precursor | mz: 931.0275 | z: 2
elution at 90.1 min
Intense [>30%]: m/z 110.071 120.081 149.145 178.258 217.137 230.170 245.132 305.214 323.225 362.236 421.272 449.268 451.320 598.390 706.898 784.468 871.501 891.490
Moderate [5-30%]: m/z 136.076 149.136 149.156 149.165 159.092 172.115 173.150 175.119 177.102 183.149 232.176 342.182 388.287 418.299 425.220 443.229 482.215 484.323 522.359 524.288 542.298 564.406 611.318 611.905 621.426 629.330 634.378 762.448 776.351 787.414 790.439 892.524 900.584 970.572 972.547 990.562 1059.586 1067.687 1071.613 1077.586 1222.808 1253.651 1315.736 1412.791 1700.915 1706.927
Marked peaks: 451.320 is y1, 598.390 is y2, 784.468 is y3, 871.501 is y4, 970.572 is y5, 1071.613 is y6, 1315.736 is y8, 1412.791 is y9, 706.898 is y9++, 362.236 is b1, 449.268 is b2, 790.439 is b5, 891.490 is b6, 990.562 is b7, 1077.586 is b8, 972.547 is b7-H2O, 1059.586 is b8-H2O, 421.272 is a2, 762.448 is a5, 342.182 is int. PPF, 443.229 is int. PPFT, 542.298 is int. PPFTV, 629.330 is int. PPFTVS, 120.081 is Imm-F, 159.092 is Imm-W, 305.214 is whole tag
Matches:
1. (tmtpro)-GSPPFTVSWFK(tmtpro) [99%]
Elemental formula: C78[13C]14H135N15[15N]4O21 | Mass error: -1.4 ppm | Matched intensity: 49% | Bonds covered: 9 of 10 | Protein match: Titin (Ttn, A2ASS6) | Position in protein: 8688-8698 | Taxon: Mus musculus | Order not fixed by the main ion series: P4-F5

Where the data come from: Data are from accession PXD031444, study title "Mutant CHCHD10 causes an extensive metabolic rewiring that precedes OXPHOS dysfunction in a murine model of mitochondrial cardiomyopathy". Sample: Mus musculus. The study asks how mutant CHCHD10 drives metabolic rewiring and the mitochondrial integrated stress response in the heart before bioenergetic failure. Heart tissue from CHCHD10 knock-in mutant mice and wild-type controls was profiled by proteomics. Sample conditions: material: heart. Digestion protease: trypsin. MS instrument: Orbitrap Fusion Lumos | fragmentation: HCD.